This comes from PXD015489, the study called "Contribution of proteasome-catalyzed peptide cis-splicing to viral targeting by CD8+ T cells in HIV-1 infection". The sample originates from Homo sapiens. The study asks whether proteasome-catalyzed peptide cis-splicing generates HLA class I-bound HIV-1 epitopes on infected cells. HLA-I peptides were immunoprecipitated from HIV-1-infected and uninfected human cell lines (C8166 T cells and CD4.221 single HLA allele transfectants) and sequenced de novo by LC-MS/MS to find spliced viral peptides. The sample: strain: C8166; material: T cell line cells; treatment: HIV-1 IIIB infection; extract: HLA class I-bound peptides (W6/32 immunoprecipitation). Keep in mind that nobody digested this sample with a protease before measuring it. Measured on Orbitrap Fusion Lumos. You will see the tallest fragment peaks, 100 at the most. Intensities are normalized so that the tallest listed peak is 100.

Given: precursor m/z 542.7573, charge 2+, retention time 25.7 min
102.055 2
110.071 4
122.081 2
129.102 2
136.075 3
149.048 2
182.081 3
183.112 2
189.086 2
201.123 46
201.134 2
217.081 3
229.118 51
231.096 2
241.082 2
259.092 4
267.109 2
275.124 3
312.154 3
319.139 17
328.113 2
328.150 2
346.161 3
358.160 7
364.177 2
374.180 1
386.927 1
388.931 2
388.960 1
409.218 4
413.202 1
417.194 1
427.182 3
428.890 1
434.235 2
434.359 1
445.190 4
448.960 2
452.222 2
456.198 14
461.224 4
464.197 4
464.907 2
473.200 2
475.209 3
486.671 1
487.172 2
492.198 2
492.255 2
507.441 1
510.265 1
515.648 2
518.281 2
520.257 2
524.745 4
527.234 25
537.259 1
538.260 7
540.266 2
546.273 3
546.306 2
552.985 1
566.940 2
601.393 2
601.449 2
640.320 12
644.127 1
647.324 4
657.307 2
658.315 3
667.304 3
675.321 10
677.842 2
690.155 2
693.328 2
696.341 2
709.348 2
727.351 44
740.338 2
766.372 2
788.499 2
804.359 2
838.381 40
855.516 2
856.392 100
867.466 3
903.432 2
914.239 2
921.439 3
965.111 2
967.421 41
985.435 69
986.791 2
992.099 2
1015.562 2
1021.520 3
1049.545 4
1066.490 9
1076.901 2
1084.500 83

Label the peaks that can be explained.
182.08,y1
319.14,y2
456.20,y3
527.23,y4
640.32,y5
727.35,y6
364.18,y6^2
856.39,y7
985.44,y8
229.12,b2
358.16,b3
445.19,b4
766.37,b7
903.43,b8
452.22,b8^2
838.38,y7-H2O
967.42,y8-H2O
427.18,b4-H2O
540.27,b5-H2O
201.12,a2
417.19,a4
1084.50,precursor
189.09,internal ES-CO
217.08,internal ES
231.10,internal EE-CO
241.08,internal EE-H2O
259.09,internal EE
275.12,internal HH
346.16,internal AHH
409.22,internal SIAH
102.06,immonium E
110.07,immonium H
136.08,immonium Y

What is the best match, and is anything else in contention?
* VEESIAHHY 99%

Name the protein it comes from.
NADPH-dependent 3-demethoxyubiquinone 3-hydroxylase, mitochondrial (COQ7, Q99807), residues 141 to 149.

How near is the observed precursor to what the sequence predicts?
Expected m/z 542.7565; deviation +1.4 ppm.